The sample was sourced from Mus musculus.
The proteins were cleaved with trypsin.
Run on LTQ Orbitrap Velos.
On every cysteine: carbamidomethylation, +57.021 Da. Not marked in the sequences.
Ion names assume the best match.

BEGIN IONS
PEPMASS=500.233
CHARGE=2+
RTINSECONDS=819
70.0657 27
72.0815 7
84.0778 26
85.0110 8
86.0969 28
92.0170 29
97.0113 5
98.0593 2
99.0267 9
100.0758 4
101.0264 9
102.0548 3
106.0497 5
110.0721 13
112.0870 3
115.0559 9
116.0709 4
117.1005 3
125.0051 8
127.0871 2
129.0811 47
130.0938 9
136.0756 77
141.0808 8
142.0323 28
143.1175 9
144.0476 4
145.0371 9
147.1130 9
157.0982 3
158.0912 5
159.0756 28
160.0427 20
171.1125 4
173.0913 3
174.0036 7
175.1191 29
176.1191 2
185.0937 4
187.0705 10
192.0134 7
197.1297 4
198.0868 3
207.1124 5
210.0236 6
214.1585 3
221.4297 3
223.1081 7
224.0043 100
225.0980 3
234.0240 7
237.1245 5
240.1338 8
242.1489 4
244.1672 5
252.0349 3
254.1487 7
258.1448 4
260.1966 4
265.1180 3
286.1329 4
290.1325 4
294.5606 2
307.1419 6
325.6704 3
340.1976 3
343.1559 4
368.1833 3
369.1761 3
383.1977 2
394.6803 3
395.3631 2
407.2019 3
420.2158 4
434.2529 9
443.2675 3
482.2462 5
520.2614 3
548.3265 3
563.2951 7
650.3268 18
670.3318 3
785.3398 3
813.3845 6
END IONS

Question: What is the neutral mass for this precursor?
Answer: 998.451 Da, calculated as (m/z − 1.00728) × 2.

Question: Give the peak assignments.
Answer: [(175.1191, "y1 +R"), (434.2529, "y3 +MK"), (563.2951, "y4 +E"), (650.3268, "y5 +S"), (325.6704, "y5++"), (813.3845, "y6 +Y"), (407.2019, "y6++"), (187.0705, "b2 +DA"), (158.0912, "y1-NH3"), (159.0756, "a2"), (102.0548, "immonium E"), (112.0870, "immonium R-NH3"), (136.0756, "immonium Y")]

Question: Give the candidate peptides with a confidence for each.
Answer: DAYSEMKR
Confidence: 99%

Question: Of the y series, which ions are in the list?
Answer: y1, y3, y4, y5 and y6.

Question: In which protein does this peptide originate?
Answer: Novel acetylcholine receptor chaperone (Tmem35a, Q9D328), residues 35 to 42.

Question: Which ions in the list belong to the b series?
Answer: b2.